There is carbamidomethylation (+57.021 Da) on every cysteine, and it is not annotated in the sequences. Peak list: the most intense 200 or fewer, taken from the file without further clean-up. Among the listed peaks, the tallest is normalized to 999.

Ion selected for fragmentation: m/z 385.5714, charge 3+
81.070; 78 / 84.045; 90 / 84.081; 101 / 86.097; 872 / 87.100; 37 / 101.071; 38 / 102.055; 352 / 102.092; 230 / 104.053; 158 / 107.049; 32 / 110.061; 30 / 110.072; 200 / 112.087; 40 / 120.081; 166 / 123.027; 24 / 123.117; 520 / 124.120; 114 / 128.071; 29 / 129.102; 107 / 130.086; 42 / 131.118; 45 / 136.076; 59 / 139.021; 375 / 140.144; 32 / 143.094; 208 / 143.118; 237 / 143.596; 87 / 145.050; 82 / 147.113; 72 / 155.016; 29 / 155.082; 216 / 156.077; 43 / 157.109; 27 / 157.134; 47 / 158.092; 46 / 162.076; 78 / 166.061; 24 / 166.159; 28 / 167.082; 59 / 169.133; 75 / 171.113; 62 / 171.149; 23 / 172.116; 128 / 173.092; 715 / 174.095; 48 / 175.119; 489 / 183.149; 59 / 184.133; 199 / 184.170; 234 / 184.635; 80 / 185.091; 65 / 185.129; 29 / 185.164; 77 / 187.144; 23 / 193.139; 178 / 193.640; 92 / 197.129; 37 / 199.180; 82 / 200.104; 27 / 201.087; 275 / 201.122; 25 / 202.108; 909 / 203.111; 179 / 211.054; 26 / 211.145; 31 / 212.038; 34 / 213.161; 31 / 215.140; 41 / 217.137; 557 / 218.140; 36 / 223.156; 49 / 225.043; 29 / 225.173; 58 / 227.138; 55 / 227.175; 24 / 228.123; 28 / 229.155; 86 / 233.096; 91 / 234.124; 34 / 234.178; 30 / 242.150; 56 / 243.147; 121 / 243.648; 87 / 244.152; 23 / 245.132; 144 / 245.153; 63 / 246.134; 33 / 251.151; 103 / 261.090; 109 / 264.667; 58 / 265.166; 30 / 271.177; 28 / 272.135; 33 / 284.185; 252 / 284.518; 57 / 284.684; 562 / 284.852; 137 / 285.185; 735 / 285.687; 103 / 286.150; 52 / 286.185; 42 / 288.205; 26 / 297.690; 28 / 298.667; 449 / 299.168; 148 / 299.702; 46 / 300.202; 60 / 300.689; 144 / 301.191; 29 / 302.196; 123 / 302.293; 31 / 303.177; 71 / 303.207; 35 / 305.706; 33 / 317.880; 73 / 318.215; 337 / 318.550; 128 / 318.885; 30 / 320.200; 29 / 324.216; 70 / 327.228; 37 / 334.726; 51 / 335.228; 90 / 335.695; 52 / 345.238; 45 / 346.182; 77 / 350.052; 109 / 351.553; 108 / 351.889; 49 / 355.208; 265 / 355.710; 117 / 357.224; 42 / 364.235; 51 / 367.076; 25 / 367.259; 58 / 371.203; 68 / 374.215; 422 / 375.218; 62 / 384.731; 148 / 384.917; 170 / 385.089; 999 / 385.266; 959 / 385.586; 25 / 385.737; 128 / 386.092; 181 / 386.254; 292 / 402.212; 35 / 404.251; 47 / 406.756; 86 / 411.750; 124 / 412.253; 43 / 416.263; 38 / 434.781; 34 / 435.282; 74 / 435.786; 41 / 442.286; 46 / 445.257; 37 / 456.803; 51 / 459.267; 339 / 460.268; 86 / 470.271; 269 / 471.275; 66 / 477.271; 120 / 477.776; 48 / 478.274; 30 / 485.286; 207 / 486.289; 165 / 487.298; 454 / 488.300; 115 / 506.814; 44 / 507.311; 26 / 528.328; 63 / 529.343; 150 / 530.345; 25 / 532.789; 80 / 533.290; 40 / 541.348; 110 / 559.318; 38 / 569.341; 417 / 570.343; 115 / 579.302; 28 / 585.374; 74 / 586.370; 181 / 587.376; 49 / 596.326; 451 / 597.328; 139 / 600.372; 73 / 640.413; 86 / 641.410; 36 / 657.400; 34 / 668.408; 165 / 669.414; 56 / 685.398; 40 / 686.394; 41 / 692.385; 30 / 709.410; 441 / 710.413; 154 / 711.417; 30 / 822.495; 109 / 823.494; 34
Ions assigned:
* 175.119 = y1 +R
* 303.177 = y2 +Q
* 374.215 = y3 +A
* 487.298 = y4 +L
* 586.370 = y5 +V
* 442.286 = y8^2+ +VVV
* 272.135 = b2 +DR
* 371.203 = b3 +V
* 470.271 = b4 +V
* 569.341 = b5 +V
* 668.408 = b6 +V
* 157.109 = y1-18
* 158.092 = y1-17
* 286.150 = y2-17
* 541.348 = a5
* 640.413 = a6
* 84.045 = immonium Q-17
* 86.097 = immonium L/I
* 101.071 = immonium Q
* 112.087 = immonium R-17
* 87.100 = immonium L/I isotope
* 375.218 = y3 isotope
* 471.275 = b4 isotope
* 488.300 = y4 isotope
* 570.343 = b5 isotope
* 587.376 = y5 isotope
* 669.414 = b6 isotope
Peptide matches:
1. DRVVVVLAQR: 0.99
PTMs: none
Chemical formula: C50H91N17O14
Error: -0.7 ppm
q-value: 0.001
Protein match: WD repeat domain phosphoinositide-interacting protein 3 (Esi_0515_0001, D7G3N5)
Protein positions: 111-120
Precursor neutral mass: 1153.692 Da
Order not fixed by the main ion series: D1-R2

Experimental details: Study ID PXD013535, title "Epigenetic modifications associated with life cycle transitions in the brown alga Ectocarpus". Origin (species): Ectocarpus siliculosus. Sample conditions: strain: Ec32; material: histones from isolated nuclei; extract: acid-extracted histones, SDS-PAGE gel band, protease digest. Digested with trypsin. Recorded with HCD fragmentation (instrument: Q Exactive HF-X).